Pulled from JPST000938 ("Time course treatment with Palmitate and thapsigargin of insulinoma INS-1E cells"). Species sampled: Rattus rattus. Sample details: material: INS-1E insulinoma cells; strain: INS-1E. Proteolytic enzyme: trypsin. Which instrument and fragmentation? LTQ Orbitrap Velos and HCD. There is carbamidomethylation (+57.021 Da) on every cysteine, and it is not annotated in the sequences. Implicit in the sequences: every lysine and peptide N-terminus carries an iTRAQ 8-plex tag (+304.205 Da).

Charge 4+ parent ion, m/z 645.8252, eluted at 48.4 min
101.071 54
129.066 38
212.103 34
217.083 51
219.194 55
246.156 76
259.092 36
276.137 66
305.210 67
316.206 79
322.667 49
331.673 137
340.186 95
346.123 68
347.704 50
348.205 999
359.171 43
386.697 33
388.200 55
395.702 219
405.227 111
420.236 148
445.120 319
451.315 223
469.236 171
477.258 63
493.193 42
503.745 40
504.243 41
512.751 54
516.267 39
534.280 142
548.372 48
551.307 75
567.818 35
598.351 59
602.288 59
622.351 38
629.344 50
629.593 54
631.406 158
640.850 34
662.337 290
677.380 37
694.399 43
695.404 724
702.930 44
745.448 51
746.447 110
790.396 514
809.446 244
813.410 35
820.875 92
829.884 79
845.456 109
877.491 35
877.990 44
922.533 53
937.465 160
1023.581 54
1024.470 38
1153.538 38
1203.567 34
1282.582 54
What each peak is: 451.315 [y1 +K], 598.351 [y2 +M(+15.99)], 695.404 [y3 +P], 348.205 [y3^2], 809.446 [y4 +N], 405.227 [y4^2], 922.533 [y5 +L], 1023.581 [y6 +T], 420.236 [b1 +D], 477.258 [b2 +G], 534.280 [b3 +G], 662.337 [b4 +Q], 790.396 [b5 +Q], 937.465 [b6 +F], 1153.538 [b8 +SE], 1282.582 [b9 +E], 631.406 [y3-CH4SO], 316.206 [y3-CH4SO^2], 745.448 [y4-CH4SO], 640.850 [y8-H2O^2], 813.410 [y11-H2O^2], 516.267 [b3-H2O], 212.103 [internal NP], 217.083 [internal SE], 259.092 [internal EE], 276.137 [internal QF], 346.123 [internal SEE], 493.193 [internal FSEE], 101.071 [immonium Q], 305.210 [tag ion]
Peptide call: DGGQQFSEEFQTLNPM(+15.99)K
Estimated confidence: 99%
Formula: C98[13C]14H174N28[15N]2O37S | Precursor mass error: -2.7 ppm | Share of listed intensity explained: 65% | Bond coverage: 14 of 16 | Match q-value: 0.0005 | Protein match: Maleylacetoacetate isomerase (Gstz1, P57113) | Position in protein: 41-57 | Neutral mass: 2579.272 Da | Residues the ladder does not order: S7-E8, F10-Q11